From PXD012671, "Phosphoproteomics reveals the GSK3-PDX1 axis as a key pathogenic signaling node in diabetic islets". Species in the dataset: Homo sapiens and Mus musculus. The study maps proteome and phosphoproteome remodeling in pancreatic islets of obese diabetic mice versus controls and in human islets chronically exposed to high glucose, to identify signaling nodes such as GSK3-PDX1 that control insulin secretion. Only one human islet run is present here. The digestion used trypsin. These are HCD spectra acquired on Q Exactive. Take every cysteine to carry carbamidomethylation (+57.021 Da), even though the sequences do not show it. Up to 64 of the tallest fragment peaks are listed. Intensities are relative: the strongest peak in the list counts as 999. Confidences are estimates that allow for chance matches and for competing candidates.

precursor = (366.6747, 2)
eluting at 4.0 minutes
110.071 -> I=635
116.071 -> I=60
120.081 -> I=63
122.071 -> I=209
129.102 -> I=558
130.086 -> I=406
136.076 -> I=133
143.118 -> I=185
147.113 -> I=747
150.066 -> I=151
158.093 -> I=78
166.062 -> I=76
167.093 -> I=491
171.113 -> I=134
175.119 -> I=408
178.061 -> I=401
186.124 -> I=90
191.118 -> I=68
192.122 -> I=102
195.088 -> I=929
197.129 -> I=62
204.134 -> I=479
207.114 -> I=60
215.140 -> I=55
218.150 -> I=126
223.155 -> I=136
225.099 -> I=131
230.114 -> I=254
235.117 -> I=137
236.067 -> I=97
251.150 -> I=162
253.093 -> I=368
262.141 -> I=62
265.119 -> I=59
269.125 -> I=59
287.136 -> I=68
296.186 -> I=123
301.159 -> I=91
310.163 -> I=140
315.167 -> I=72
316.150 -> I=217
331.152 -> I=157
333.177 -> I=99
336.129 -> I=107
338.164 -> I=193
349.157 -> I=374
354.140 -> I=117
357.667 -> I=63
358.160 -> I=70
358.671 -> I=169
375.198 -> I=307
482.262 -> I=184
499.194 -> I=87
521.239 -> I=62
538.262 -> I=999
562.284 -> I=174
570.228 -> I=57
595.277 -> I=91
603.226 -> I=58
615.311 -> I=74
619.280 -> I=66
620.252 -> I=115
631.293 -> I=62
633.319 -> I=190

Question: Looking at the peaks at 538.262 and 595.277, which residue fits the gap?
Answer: Here the gap is 57.015, a match for glycine (G) with its residue mass of 57.021.

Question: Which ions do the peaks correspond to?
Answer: immonium H 110.071, y1 116.071, a2 167.093, b2 195.088, y3 230.114, int. GGPG 269.125, b4-H2O 331.152, b4 349.157, p-H2O 2+ 357.667, p-NH3 2+ 358.160, y7 538.262, y8 595.277

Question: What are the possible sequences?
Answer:
- HGGPGPGGP 0.90

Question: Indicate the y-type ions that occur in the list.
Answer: y1, y3, y7 and y8.

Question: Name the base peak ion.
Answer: m/z 538.262, ion y7, the last 7 residues (GPGPGGP), charge 1+.